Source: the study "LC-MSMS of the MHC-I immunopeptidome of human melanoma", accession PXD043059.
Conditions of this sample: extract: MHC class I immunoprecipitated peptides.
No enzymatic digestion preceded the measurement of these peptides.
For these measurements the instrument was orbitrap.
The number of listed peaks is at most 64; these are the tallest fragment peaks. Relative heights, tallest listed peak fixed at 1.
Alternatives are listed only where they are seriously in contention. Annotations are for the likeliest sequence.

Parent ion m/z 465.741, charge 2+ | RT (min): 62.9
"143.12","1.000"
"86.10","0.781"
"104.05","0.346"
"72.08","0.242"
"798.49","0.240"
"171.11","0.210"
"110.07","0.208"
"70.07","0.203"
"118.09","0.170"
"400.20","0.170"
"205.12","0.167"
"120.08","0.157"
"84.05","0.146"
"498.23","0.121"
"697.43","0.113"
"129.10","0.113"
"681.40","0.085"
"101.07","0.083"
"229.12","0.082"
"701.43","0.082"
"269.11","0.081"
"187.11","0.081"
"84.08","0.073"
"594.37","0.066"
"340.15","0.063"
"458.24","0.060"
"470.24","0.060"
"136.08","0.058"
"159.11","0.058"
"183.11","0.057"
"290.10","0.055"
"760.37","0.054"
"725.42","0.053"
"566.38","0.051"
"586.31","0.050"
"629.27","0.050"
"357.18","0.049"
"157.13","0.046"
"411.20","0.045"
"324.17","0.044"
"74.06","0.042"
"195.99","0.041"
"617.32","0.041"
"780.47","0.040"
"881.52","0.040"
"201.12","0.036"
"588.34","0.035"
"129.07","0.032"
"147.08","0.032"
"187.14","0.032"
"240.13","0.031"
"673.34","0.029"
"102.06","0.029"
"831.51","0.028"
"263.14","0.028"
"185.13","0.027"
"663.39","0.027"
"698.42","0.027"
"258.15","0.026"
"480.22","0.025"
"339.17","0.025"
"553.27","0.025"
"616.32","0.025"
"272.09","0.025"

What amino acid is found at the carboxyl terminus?
Leucine or isoleucine, i.e. L/I.

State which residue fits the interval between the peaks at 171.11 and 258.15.
Here the gap is 87.04, a match for serine (S) with its residue mass of 87.03.

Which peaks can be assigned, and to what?
263.14 → y2 +ML
400.20 → y3 +H
586.31 → y5 +SV
673.34 → y6 +S
760.37 → y7 +S
171.11 → b2 +GL
258.15 → b3 +S
240.13 → b3-H2O
143.12 → a2
159.11 → internal SV-CO
183.11 → internal LS-H2O
187.11 → internal SV
201.12 → internal LS
269.11 → internal HM
324.17 → internal SVH
411.20 → internal SSVH
72.08 → Imm-V
86.10 → Imm-L/I
104.05 → Imm-M
110.07 → Imm-H

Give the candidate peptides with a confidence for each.
GLSSSVHML
Assignment confidence: firm

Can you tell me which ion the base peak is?
The peak at m/z 143.12 is a2: the first 2 residues (GL), charge 1+, minus CO.